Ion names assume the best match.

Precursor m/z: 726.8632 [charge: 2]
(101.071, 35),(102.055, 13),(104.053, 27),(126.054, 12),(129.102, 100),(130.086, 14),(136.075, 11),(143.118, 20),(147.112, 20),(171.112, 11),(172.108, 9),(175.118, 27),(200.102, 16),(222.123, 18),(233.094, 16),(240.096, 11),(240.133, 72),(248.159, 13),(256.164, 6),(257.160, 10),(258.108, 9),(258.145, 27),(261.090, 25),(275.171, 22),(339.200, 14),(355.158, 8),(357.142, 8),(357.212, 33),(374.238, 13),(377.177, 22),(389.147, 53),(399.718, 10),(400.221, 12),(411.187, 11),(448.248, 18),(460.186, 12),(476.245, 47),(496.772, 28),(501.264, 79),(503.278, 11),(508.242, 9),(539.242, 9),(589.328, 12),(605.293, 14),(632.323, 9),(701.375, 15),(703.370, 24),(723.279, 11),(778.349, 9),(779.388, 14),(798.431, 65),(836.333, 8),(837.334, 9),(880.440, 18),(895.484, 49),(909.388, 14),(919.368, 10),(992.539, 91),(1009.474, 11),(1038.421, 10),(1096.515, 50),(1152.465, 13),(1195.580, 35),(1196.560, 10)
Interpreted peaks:
147.112 y1 +K
275.171 y2 +Q
374.238 y3 +V
503.278 y4 +E
632.323 y5 +E
779.388 y6 +F
880.440 y7 +T
1009.474 y8 +E
1096.515 y9 +S
1195.580 y10 +V
258.145 b2 +EK
357.212 b3 +V
129.102 y1-18
130.086 y1-17
257.160 y2-18
240.133 b2-18
339.200 b3-18
102.055 a1
101.071 Q immonium
Possible sequences: {"EKVSETFEEVQK": 0.99}
PTMs: none
Mass error: -1.7 ppm
Matched intensity: 36%
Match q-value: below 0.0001
From protein: TIM44 (MEDL_51466, A0A8S3U6B7)
Residues: 140-151
Neutral mass: 1451.712 Da

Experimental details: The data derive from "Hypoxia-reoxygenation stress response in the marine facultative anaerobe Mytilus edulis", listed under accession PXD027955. Species of origin: Mytilus edulis. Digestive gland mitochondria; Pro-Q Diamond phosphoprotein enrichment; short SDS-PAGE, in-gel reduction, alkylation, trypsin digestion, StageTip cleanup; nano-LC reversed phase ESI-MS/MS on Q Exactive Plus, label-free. Conditions of this sample: material: digestive gland mitochondria; extract: phosphoprotein enrichment; treatment: hypoxia-reoxygenation (10 min anoxia, 15 min reoxygenation). The proteins underwent trypsin digestion.